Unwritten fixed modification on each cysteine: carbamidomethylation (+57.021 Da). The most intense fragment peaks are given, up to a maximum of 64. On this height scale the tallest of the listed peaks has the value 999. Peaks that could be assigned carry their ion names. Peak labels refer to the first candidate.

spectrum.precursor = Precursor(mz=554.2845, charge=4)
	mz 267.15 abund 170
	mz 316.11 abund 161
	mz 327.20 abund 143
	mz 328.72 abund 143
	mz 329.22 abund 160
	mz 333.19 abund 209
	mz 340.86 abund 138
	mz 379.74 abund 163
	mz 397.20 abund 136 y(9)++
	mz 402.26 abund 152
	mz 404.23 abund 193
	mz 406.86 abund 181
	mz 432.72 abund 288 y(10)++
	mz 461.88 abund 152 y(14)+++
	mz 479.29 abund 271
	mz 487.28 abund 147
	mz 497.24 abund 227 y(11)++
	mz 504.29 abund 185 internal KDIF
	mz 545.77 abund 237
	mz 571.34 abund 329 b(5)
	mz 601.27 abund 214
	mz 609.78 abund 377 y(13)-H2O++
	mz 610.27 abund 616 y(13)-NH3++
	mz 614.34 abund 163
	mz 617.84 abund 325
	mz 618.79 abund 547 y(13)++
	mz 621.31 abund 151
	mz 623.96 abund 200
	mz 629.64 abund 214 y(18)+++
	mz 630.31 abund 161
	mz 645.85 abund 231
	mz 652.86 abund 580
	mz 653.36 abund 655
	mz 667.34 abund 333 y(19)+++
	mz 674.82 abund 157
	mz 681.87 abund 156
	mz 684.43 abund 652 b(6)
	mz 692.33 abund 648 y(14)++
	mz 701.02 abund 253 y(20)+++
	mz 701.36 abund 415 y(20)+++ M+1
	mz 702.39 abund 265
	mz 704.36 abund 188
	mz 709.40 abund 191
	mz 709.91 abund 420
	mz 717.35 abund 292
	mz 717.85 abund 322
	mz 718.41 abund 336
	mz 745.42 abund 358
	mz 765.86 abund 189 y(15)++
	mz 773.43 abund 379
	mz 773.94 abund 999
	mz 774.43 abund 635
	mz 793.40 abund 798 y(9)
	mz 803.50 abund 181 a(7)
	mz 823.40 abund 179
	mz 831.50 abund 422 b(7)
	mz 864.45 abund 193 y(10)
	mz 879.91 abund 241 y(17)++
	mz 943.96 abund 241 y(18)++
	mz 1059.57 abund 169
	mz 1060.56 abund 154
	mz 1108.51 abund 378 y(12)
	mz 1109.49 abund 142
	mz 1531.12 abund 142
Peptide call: LTIKDIFFQDEAPKGHGSGPG
Estimated confidence: high, 99%
Mods: none
Calculated monoisotopic mass: 2213.1117 Da
Precursor mass error: -1.3 ppm
Cleavages seen: 12 of 20
Protein match: succinate dehydrogenase (sdhB, A0A7Y4ID68)
Location: 249-269
Precursor neutral mass: 2213.109 Da
Stretches of unproven order: P13-G21

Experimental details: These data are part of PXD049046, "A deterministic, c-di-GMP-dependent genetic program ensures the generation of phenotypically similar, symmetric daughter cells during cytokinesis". Species of origin: Myxococcus xanthus. Recorded for this sample: material: cells; treatment: biotin 100 µM and cephalexin 35 µg/ml; time: 4 h; medium: 1% CTT liquid medium; extract: streptavidin enrichment of biotinylated proteins, on-bead tryptic digest. Protease for the digest: trypsin. Mass spectrometer: Orbitrap Exploris 480. Fragmentation method: HCD.